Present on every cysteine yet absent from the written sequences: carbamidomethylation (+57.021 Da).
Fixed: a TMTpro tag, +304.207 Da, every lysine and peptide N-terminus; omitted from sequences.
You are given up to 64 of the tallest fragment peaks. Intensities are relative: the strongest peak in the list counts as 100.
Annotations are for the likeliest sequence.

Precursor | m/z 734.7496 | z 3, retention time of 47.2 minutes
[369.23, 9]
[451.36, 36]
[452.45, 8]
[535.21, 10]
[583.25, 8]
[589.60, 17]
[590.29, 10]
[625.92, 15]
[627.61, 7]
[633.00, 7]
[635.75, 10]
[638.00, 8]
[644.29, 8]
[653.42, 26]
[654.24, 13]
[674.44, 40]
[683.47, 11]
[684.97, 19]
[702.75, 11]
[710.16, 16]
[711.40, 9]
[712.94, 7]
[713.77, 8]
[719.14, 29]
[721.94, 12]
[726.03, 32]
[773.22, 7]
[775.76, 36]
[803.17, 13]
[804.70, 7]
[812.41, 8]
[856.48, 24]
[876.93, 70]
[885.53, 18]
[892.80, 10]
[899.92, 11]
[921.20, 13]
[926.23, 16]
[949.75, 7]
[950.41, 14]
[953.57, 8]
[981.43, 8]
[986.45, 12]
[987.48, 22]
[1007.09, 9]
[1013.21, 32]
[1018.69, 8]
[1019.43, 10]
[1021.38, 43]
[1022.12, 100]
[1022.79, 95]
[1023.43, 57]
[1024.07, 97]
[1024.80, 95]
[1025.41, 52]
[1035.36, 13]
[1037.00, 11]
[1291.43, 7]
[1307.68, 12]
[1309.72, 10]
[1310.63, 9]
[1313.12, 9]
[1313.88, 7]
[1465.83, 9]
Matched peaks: y_1 = 451.36, y_3 = 653.42, y_6 = 953.57, y_7 = 1024.80, y_11^2 = 684.97, y_12 = 1465.83, b_1^2 = 369.23, b_6^2 = 590.29, b_10^2 = 775.76, b_12^2 = 876.93, y_1 iso1 = 452.45
ID: KPSAGEAGGWSDK
Reliability: confident, 99%
Modifications: only the fixed ones | Molecular formula: C79[13C]21H159N19[15N]6O29 | Precursor error: +0.3 ppm | Bonds covered: 6 of 12 | Organism: Mus musculus

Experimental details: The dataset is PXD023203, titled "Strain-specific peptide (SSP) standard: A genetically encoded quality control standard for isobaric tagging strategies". The sample was taken from Mus musculus. Sample details: material: liver; mixed channels: liver from 8 mouse strains (129S1/SvImJ, A/J, C57BL/6J, CAST/EiJ, NOD/ShiLtJ, NZO/HlLtJ, PWK/PhJ, WSB/EiJ). Protease: trypsin. Mass spectrometer Orbitrap Eclipse, fragmentation CID. Fragment masses are of low resolution, good to about 0.5 m/z.